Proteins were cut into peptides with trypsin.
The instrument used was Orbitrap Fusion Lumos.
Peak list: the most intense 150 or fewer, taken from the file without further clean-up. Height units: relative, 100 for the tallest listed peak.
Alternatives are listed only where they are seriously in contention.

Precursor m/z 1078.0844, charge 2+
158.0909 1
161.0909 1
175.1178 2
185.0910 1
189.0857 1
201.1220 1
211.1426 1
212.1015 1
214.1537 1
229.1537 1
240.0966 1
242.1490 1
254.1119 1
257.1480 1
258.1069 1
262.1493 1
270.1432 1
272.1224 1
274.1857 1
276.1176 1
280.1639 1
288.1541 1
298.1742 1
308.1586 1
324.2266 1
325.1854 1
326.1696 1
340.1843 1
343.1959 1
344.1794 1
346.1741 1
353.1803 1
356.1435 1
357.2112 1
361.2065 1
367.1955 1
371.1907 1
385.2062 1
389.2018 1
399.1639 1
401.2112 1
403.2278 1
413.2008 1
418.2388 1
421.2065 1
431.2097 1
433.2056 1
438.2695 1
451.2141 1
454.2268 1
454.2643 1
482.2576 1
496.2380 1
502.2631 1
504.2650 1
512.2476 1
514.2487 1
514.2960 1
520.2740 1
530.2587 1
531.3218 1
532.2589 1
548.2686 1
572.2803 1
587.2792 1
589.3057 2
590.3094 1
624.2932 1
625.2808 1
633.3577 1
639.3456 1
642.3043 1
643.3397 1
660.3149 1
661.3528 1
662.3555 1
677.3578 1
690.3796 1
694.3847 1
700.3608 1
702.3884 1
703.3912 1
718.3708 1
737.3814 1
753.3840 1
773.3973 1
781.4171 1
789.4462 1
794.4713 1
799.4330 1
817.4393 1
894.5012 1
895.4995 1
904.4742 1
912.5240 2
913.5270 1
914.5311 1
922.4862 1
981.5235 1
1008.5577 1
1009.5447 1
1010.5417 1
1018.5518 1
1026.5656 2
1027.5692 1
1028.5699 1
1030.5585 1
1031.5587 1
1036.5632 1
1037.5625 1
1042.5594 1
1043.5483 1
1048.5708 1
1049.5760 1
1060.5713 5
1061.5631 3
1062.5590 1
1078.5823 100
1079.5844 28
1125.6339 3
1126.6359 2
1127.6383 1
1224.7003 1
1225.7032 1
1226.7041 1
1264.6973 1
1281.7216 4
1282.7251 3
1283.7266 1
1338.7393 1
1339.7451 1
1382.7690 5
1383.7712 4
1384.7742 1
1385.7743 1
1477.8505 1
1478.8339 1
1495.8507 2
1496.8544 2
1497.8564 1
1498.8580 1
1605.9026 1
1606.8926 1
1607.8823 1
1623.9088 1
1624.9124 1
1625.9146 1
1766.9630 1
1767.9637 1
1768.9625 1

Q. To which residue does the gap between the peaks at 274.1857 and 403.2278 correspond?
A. The separation is 129.0421, consistent with glutamate (E) at residue mass 129.0426.

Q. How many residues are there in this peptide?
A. The peptide has 19 residues.

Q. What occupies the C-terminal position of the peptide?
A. Arginine (R)

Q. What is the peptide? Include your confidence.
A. TSSLE(+14.02)QLTGVVNPLIWEVR (high, 90%)

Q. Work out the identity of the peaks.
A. 158.0909 = y1-NH3; 161.0909 = a2; 175.1178 = y1; 189.0857 = b2; 201.1220 = int SL; 211.1426 = int PL; 212.1015 = int NP; 214.1537 = int QL-CO; 229.1537 = int LE(+14.02)-CO; 242.1490 = int QL; 254.1119 = int E(+14.02)Q-H2O; 257.1480 = int LE(+14.02); 258.1069 = b3-H2O; 270.1432 = int SSL-H2O; 272.1224 = int E(+14.02)Q; 274.1857 = y2; 276.1176 = b3; 288.1541 = int SSL; 324.2266 = int PLI; 325.1854 = int NPL; 326.1696 = int SLE(+14.02)-H2O; 343.1959 = int QLT; 344.1794 = int SLE(+14.02); 357.2112 = int TGVV; 361.2065 = a4; 367.1955 = int LE(+14.02)Q-H2O; 371.1907 = b4-H2O; 385.2062 = int LE(+14.02)Q; 389.2018 = b4; 403.2278 = y3; 431.2097 = int SSLE(+14.02); 438.2695 = int NPLI; 504.2650 = a5; 514.2487 = b5-H2O; 532.2589 = b5; 572.2803 = y4-NH3; 589.3057 = y4; 590.3094 = y4 13C; 639.3456 = int PLIWE; 642.3043 = b6-H2O; 660.3149 = b6; 702.3884 = y5; 703.3912 = y5 13C; 773.3973 = b7; 912.5240 = y7; 913.5270 = y7 13C; 914.5311 = y7 13C2; 1008.5577 = y8-H2O; 1009.5447 = y8-NH3; 1010.5417 = y8-NH3 13C; 1018.5518 = y18-H2O++; 1026.5656 = y8; 1027.5692 = y8 13C; 1028.5699 = y8 13C2; 1125.6339 = y9; 1126.6359 = y9 13C; 1127.6383 = y9 13C2; 1224.7003 = y10; 1225.7032 = y10 13C; 1226.7041 = y10 13C2; 1264.6973 = y11-NH3; 1281.7216 = y11; 1282.7251 = y11 13C; 1283.7266 = y11 13C2; 1382.7690 = y12; 1383.7712 = y12 13C; 1384.7742 = y12 13C2; 1385.7743 = y12 13C3; 1477.8505 = y13-H2O; 1478.8339 = y13-NH3; 1495.8507 = y13; 1496.8544 = y13 13C; 1497.8564 = y13 13C2; 1498.8580 = y13 13C3; 1605.9026 = y14-H2O; 1606.8926 = y14-NH3; 1607.8823 = y14-NH3 13C; 1623.9088 = y14; 1624.9124 = y14 13C; 1625.9146 = y14 13C2; 1766.9630 = y15; 1767.9637 = y15 13C; 1768.9625 = y15 13C2

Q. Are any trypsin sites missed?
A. No missed sites.

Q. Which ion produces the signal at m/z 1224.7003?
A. You are looking at y10 at m/z 1224.7003, which corresponds to the last 10 residues (VVNPLIWEVR), charge 1+.